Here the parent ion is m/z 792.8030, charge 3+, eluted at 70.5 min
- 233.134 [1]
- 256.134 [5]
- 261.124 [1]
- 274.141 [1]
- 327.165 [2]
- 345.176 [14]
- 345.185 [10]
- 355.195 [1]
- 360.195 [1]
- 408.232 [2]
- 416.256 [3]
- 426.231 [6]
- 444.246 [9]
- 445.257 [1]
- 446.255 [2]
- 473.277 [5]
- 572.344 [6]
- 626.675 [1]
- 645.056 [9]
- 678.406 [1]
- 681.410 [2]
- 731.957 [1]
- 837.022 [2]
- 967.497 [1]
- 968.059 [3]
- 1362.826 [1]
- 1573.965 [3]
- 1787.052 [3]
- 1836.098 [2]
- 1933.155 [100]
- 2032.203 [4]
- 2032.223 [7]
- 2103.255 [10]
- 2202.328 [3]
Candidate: SSVAVPYVIVPLKIGLHEVEVK
Estimated probability: 0.90
Mods: none | Molecular formula: C112H186N26O30 | Theoretical neutral mass: 2375.3828 Da | Error: +1.8 ppm | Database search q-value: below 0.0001 | Protein: Complement C3 (C3, Q2UVX4) | Location: 891-912
Explained peaks:
261.124 internal PY
274.141 b(3)+
327.165 b(4)-H2O+
345.176 b(4)+
426.231 b(5)-H2O+
444.246 b(5)+
473.277 internal PYVI
572.344 internal PYVIV
681.410 y(12)++
837.022 y(15)++
1573.965 y(14)+
1836.098 y(16)+
1933.155 y(17)+
2032.223 y(18)+
2103.255 y(19)+
2202.328 y(20)+

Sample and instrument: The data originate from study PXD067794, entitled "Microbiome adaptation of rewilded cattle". The sample material stems from Bos taurus. The study examines the gut microbiome of a herd of rewilded cattle foraging on forest plants, grasses and seaweeds, using metagenomics, metaproteomics and plant DNA sequencing. Faecal samples from one collection period were analysed by metaproteomics to see which forages are digested and how microbial functions look. Microbial cells washed off faeces with tert-butanol/Tween buffer, bead-beaten in SDS lysis buffer, cleaned by SDS-PAGE, in-gel trypsin digestion; nano-LC-MS/MS on a timsTOF Pro. Recorded for this sample: material: feces; setting: rewilded free-ranging herd, forest and coastal foraging; extract: microbial cell protein, in-gel tryptic digest. The proteins had been digested by trypsin. Note that the instrument was timsTOF Pro.